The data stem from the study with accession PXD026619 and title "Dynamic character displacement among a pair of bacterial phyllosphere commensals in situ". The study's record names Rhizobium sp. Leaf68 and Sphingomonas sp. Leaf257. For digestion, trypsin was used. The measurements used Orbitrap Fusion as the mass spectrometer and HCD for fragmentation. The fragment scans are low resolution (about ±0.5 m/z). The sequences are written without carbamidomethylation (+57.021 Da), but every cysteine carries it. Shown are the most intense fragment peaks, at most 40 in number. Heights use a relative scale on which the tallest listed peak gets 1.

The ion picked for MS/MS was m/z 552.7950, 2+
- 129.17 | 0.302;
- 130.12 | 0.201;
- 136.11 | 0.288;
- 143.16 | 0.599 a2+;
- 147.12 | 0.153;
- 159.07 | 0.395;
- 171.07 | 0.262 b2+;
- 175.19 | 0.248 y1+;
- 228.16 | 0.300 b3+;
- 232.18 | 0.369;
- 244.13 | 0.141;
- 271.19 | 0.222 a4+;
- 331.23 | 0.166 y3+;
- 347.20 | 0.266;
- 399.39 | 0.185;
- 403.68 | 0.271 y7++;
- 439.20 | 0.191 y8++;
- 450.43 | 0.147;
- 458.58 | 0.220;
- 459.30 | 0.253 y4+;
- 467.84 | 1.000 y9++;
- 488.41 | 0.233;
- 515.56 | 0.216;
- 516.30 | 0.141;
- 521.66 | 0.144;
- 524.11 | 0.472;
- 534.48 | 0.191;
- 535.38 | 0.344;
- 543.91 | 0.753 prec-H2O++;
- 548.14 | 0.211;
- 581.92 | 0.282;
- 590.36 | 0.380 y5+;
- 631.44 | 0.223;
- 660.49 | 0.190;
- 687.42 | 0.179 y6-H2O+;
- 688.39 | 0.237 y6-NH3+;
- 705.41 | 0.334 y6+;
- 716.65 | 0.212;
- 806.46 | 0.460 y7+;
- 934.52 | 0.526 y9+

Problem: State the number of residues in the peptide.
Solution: Its length is 11 residues.

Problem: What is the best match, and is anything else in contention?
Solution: GLGATDMKGVR
Reliability: 99%
Could also be: none

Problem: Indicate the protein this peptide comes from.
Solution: Amino acid dehydrogenase (HKX05_17305, A0A7Y7QTQ6, Sphingomonas sanguinis), residues 167 to 177 (other genes whose proteins hold it: 3).

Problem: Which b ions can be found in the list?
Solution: b2 and b3.

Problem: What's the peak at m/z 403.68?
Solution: m/z 403.68 is due to y7++, that is, the last 7 residues (TDMKGVR), charge 2+.